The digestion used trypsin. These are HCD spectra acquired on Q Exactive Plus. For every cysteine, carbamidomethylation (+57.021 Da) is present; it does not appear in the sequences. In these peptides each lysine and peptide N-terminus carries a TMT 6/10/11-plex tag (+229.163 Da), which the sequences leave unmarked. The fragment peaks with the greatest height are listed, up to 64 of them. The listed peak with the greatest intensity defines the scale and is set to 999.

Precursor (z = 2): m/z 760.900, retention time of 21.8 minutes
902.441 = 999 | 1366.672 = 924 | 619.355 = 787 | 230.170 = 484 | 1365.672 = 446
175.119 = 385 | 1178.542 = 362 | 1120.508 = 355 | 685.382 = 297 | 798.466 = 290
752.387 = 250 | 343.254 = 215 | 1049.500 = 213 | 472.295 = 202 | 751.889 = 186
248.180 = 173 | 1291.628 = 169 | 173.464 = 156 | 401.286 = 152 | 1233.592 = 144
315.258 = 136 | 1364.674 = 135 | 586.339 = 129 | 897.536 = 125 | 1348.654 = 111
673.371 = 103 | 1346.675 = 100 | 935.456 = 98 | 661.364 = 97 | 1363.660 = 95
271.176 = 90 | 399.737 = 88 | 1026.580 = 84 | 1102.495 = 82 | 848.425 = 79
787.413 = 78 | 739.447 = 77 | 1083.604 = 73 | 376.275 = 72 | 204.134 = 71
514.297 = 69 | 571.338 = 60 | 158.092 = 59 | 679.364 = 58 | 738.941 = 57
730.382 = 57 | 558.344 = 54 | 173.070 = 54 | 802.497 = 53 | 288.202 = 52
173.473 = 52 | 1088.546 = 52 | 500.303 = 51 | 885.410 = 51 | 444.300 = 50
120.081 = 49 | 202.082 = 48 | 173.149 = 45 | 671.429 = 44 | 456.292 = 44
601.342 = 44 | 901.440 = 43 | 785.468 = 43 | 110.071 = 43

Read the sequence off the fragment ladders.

Precursor m/z 760.900, charge 2+, neutral mass 1519.785 Da.

y ladder, read from the C-terminal end, beginning with water plus a proton (19.018):
y1 175.119: +156.101 = R
y2 288.202: +113.083 = L/I
y3 401.286: +113.084 = L/I
y? 619.355: +218.069 = perhaps A + M(+15.99), or M + S (order unknown)
y? 848.425: +229.070 = perhaps D + N (order unknown)
y? 935.456: +87.031 = S
y? 1049.500: +114.044 = N
y? 1178.542: +129.042 = E
Beyond the last y ion, up to the whole peptide (MH+): 342.25 = L/I with the terminal +229.16

b-ion series, N-terminus onward, starting at 1.007 (a proton):
b1 343.254: +342.247 = L/I with the terminal +229.16
b2 472.295: +129.041 = E
b3 586.339: +114.044 = N
b4 673.371: +87.032 = S
b? 787.413: +114.042 = maybe N, or G + G
b? 902.441: +115.028 = D
b? 1120.508: +218.067 = perhaps A + M(+15.99), or M + S (order unknown)
b? 1233.592: +113.084 = L/I
b? 1346.675: +113.083 = L/I
Delta mass, final b ion to full peptide (MH+ minus water): 156.11 = R

What the steps support is LENS<114.042>D<218.067>LLR; they leave the rest open. L stands for leucine or isoleucine, which have the same mass.

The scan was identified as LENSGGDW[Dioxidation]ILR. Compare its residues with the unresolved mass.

The gap of 114.042 is GG, calculated 114.043.
The gap of 218.067 is W[Dioxidation], calculated 218.069.
Its calculated mass is 1519.783 Da, and the precursor gives 1519.785.

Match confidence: good
Fragment ions: 175.119 y1+, 288.202 y2+, 401.286 y3+, 619.355 y4+, 848.425 y7+, 935.456 y8+, 1049.500 y9+, 1178.542 y10+, 343.254 b1+, 472.295 b2+, 586.339 b3+, 673.371 b4+, 787.413 b6+, 902.441 b7+, 1120.508 b8+, 1233.592 b9+, 1346.675 b10+, 158.092 y1-NH3+, 271.176 y2-NH3+, 601.342 y4-H2O+, 885.410 b7-NH3+, 1102.495 b8-H2O+, 315.258 a1+, 444.300 a2+, 558.344 a3+, 751.889 precursor-H2O++, 752.387 precursor-NH3++, 202.082 int. NS, 230.170 tag ion